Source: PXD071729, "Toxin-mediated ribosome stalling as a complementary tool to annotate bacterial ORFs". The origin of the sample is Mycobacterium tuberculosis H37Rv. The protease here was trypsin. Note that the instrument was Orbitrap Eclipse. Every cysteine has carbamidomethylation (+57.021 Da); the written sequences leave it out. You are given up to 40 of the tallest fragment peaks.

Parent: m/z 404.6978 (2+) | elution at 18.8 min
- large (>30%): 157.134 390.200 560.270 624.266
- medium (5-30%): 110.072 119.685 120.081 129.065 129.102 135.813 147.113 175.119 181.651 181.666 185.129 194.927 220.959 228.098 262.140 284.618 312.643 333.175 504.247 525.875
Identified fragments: 147.113 is y1+ +K, 262.140 is y2+ +D, 333.175 is y3+ +A, 390.200 is y4+ +G, 624.266 is y6+ +SM(+15.99), 185.129 is b2+ +AL, 129.102 is y1-H2O+, 560.270 is y6-CH4SO+, 157.134 is a2+, 129.065 is internal GA
Top candidate: ALSM(+15.99)GADK [0.99]
Modified residues: oxidation on M4 | Chemical formula: C32H57N9O13S | Intensity explained: 66% | Bonds covered: 5 of 7 | Source protein: Electron transfer flavoprotein subunit beta (etfB, P9WNG7)